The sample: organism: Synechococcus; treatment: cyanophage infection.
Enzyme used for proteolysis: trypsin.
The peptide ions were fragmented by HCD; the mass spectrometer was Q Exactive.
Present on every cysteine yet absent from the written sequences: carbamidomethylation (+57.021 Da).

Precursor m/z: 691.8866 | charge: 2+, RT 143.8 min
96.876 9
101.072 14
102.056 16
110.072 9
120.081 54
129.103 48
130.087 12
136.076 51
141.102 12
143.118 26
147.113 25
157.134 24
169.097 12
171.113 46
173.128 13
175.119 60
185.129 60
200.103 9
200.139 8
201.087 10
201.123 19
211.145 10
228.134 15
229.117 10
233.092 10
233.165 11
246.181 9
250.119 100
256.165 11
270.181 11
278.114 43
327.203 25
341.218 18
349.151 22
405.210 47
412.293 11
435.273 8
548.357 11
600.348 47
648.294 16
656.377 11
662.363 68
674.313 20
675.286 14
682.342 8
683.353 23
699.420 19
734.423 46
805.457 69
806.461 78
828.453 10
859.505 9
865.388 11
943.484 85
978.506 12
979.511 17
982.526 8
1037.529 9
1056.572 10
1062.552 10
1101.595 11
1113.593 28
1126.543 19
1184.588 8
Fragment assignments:
102.056,immonium E
143.118,a2
171.113,b2
175.119,y1
228.134,int. AVG
270.181,b3
327.203,b4
341.218,int. AVGI
600.348,y6
699.420,y7
828.453,y8
943.484,y9
1056.572,y10
1113.593,y11
Peptide matches:
  VAVGIN[Deamidated]EVPSGLAR - 0.98
Elemental formula: C60H103N17O20 | Precursor mass error: +1.5 ppm | Backbone bonds with an ion: 8 of 13 | Neutral mass: 1381.759 Da | Residues whose order the peaks leave open: V1-A2, P9-A13